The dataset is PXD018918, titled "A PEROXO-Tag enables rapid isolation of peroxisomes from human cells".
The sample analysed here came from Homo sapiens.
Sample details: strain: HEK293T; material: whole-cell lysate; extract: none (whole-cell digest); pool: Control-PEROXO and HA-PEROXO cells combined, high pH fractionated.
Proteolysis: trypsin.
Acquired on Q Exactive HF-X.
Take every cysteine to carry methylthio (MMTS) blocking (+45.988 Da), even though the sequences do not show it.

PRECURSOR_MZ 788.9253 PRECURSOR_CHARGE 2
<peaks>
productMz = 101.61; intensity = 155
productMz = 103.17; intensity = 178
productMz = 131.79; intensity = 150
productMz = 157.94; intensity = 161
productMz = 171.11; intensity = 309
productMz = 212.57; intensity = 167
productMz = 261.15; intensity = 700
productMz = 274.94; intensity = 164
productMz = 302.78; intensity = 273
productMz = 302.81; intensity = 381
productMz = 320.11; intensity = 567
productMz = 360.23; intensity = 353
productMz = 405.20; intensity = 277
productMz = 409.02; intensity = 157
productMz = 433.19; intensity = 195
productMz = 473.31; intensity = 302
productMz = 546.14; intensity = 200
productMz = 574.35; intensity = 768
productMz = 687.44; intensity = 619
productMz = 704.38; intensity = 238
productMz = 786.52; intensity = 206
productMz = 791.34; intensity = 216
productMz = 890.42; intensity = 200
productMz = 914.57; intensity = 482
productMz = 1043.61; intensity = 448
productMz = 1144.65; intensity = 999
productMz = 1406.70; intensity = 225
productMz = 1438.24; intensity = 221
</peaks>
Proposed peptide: VACITEQVLTLVNK
Probability correct: 99%
Not ruled out: none
PTMs: only the fixed ones; Chemical formula: C68H121N17O21S2; Precursor error: -0.2 ppm; Share of listed intensity explained: 71%; Cleavages seen: 11 of 13; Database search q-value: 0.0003; Protein match: Dolichyl-diphosphooligosaccharide--protein glycosyltransferase subunit 1 (RPN1, P04843); Taxon: Homo sapiens; Observed mass: 1575.836 Da; Residues the ladder does not order: V1-A2, N13-K14
Annotated peaks:
1144.65 y10
574.35 y5
261.15 y2
687.44 y6
320.11 b3
914.57 y8
1043.61 y9
360.23 y3
171.11 b2
473.31 y4
405.20 a4
791.34 b7
786.52 y7
890.42 b8
433.19 b4